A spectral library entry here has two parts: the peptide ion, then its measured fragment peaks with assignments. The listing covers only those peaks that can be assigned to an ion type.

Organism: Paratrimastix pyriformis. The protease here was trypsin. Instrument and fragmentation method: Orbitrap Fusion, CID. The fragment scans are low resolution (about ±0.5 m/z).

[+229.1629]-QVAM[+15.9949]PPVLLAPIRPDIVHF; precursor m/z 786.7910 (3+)
1029.0 ... 100 b17(2+) | 732.1 ... 38 b18(3+) | 675.3 ... 30 b4 | 1093.7 ... 23 y9 | 979.4 ... 21 b16(2+) | 484.8 ... 17 b7(2+) | 1094.6 ... 14 y9 13C | 303.2 ... 11 y2 | 676.4 ... 10 b4 13C | 547.6 ... 10 y9(2+)
1164.7 ... 7 y10 | 1165.8 ... 6 y10 13C | 968.7 ... 6 b7 | 528.4 ... 6 b3 | 1081.7 ... 5 b8 | 1277.9 ... 4 y11 | 639.6 ... 4 y11(2+) | 1278.9 ... 3 y11 13C | 696.0 ... 3 y12(2+)
Confidence in the match: firm, 99%

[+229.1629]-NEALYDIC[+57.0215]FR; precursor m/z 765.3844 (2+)
935.4 ... 100 b6 | 595.2 ... 92 y4 | 756.6 ... 42 p-H2O(2+) | 657.4 ... 29 b4 | 873.5 ... 20 y6 | 1057.5 ... 20 y8 | 473.3 ... 17 b2 | 968.4 ... 15 y7-H2O | 1208.6 ... 14 b8 | 710.4 ... 10 y5
986.4 ... 9 y7 | 1048.5 ... 8 b7 | 874.4 ... 8 y6 13C
Confidence in the match: firm, 99%